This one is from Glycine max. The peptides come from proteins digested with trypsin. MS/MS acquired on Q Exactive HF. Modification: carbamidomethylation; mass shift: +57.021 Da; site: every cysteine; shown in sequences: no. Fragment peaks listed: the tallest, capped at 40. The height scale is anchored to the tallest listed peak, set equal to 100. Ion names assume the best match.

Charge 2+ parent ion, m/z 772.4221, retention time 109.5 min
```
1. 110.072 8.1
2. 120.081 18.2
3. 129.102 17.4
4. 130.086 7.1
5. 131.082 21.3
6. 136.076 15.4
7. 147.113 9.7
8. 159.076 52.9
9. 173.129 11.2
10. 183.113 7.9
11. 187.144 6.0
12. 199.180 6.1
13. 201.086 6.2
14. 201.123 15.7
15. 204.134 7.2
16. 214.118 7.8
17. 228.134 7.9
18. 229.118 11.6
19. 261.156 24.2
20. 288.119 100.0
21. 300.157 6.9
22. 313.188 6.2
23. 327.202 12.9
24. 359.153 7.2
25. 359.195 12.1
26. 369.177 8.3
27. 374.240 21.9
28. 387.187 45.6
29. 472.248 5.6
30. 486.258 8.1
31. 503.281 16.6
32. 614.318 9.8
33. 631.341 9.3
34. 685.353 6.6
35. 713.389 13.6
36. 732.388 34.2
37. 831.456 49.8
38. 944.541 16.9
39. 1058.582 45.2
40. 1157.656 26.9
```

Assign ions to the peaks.
288.119 is b3, 159.076 is b2, 831.456 is y8, 387.187 is b4, 1058.582 is y10, 732.388 is y7, 1157.656 is y11, 261.156 is y3, 374.240 is y4, 131.082 is a2, 129.102 is y1-18, 944.541 is y9, 503.281 is y5, 201.123 is int VT, 713.389 is b7, 327.202 is int VNI, 359.195 is a4, 229.118 is int EV, 173.129 is int VT-28, 614.318 is y6-17, 147.113 is y1, 631.341 is y6, 369.177 is b4-18, 486.258 is b5, 228.134 is int NI, 183.113 is int VT-18, 214.118 is int VN, 204.134 is y2, 359.153 is int TQE, 130.086 is y1-17, 300.157 is int AEV, 201.086 is int AE, 313.188 is int VVN

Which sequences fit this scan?
SAEVVNIVTQELGGK (99%)

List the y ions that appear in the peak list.
y1, y2, y3, y4, y5, y6, y7, y8, y9, y10 and y11.

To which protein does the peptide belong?
Lactoylglutathione lyase (GLYI-10, A0A0R0I5Z8), residues 271 to 285; it is shared, with other genes numbering 1.

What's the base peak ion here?
The peak at m/z 288.119 comes from b3, that is, the first 3 residues (SAE), charge 1+.

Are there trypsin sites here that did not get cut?
None.